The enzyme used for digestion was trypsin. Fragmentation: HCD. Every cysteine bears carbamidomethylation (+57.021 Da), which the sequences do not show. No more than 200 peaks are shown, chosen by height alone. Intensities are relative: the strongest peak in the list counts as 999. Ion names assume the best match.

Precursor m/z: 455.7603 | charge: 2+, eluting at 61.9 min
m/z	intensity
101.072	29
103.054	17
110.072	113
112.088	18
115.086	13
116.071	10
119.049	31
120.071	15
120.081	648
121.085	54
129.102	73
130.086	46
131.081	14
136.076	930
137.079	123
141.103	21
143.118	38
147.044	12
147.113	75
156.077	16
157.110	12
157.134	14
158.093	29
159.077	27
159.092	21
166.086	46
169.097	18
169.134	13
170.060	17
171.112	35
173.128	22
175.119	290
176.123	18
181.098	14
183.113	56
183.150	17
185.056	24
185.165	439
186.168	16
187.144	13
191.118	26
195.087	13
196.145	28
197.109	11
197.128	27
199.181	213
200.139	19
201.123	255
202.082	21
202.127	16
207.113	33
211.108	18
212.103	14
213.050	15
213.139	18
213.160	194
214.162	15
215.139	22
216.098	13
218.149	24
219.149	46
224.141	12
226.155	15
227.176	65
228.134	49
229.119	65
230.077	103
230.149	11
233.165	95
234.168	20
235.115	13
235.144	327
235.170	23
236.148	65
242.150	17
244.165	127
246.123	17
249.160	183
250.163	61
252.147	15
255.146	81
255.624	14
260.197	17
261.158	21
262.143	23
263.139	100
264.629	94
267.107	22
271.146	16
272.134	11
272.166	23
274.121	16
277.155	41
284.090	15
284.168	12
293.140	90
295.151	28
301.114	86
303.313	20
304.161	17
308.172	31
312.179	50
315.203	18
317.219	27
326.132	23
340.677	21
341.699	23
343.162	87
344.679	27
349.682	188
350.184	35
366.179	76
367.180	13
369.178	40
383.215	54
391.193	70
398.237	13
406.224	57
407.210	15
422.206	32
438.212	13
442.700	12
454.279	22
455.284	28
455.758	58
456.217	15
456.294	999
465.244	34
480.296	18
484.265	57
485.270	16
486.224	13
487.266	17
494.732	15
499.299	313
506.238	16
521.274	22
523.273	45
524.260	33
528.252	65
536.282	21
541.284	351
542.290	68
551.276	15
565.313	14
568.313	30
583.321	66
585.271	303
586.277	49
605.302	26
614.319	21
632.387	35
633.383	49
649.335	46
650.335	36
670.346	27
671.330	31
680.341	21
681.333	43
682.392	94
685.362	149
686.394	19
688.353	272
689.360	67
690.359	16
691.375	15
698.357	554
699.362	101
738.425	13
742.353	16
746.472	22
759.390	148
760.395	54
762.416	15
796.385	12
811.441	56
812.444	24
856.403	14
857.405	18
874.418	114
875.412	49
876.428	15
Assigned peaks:
175.119 → y1 +R
304.161 → y2 +E
391.193 → y3 +S
528.252 → y4 +H
264.629 → y4++
585.271 → y5 +G
293.140 → y5++
698.357 → y6 +L
349.682 → y6++
811.441 → y7 +I
406.224 → y7++
213.160 → b2 +VI
157.110 → y1-H2O
158.093 → y1-NH3
255.624 → y4-H2O++
680.341 → y6-H2O
681.333 → y6-NH3
340.677 → y6-H2O++
185.165 → a2
455.758 → precursor++
308.172 → int(LGH)
110.072 → Imm-H
112.088 → Imm-R-NH3
176.123 → y1 13C
186.168 → a2 13C
214.162 → b2 13C
350.184 → y6++ 13C
586.277 → y5 13C
699.362 → y6 13C
812.444 → y7 13C
ID: VILGHSER - 0.99
PTMs: none | Elemental formula: C39H67N13O12 | Monoisotopic mass: 909.5032 Da | Precursor error: +3.1 ppm | Bonds covered: 7 of 7 | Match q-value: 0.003 | Observed mass: 909.506 Da | Specificity: one end was not made by the enzyme